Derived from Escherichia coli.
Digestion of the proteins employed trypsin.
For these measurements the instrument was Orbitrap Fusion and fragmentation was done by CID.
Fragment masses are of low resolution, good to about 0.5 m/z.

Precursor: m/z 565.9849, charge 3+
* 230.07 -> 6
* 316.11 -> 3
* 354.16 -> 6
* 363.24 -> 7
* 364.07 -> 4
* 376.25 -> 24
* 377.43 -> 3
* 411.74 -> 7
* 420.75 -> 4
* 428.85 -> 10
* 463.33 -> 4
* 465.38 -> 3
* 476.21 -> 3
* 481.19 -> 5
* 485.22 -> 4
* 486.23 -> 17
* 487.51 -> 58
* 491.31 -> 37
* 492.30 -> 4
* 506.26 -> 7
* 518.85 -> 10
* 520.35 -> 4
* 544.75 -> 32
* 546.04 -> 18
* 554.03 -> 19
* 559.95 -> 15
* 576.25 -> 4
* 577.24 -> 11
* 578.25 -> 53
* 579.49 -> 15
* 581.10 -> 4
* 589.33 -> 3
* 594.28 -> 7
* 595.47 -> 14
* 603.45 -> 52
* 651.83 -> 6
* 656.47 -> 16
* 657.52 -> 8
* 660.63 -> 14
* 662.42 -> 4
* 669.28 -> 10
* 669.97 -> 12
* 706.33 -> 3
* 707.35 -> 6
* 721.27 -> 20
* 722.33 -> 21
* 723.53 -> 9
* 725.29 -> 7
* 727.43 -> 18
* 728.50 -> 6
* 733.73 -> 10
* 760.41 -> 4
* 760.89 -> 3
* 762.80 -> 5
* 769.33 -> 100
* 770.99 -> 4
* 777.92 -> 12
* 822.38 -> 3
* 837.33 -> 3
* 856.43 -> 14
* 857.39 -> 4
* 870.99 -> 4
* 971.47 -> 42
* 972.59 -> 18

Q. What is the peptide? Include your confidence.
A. (+229.16)-IEALAEDFSDK(+229.16) (0.99)

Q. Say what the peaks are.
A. 363.24 -> y4²⁺ | 376.25 -> y1 | 377.43 -> y1+i | 420.75 -> y5²⁺ | 428.85 -> b6²⁺ | 485.22 -> y6²⁺ | 486.23 -> b7²⁺ | 491.31 -> y2 | 492.30 -> y2+i | 577.24 -> y8²⁺ | 578.25 -> y3 | 594.28 -> b9-H2O²⁺ | 603.45 -> b9²⁺ | 651.83 -> b10-H2O²⁺ | 656.47 -> b4 | 657.52 -> b4+i | 707.35 -> y4-H2O | 725.29 -> y4 | 727.43 -> b5 | 728.50 -> b5+i | 822.38 -> y5-H2O | 856.43 -> b6 | 857.39 -> b6+i | 971.47 -> b7 | 972.59 -> b7+i